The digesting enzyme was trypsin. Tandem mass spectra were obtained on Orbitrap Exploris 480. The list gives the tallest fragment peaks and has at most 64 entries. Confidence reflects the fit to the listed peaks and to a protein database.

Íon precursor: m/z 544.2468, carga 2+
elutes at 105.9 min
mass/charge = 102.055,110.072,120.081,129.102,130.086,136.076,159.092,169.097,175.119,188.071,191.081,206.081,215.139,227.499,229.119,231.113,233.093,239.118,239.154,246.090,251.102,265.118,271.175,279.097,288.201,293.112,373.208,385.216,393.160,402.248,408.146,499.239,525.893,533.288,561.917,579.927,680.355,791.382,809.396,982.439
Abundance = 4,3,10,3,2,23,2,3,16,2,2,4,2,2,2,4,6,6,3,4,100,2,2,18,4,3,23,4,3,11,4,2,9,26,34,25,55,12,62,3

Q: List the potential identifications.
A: DYEFMNIR
Chance of being right: 99%

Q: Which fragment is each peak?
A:
* 175.12 = y1
* 288.20 = y2
* 402.25 = y3
* 533.29 = y4
* 680.36 = y5
* 809.40 = y6
* 279.10 = b2
* 408.15 = b3
* 271.18 = y2-NH3
* 385.22 = y3-NH3
* 791.38 = y6-H2O
* 251.10 = a2
* 246.09 = internal MN
* 265.12 = internal YE-CO
* 293.11 = internal YE
* 393.16 = internal FMN
* 102.06 = imm E
* 120.08 = imm F
* 136.08 = imm Y

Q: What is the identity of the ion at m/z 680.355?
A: The peak at m/z 680.355 is the ion y5, which here means the last 5 residues (FMNIR), charge 1+.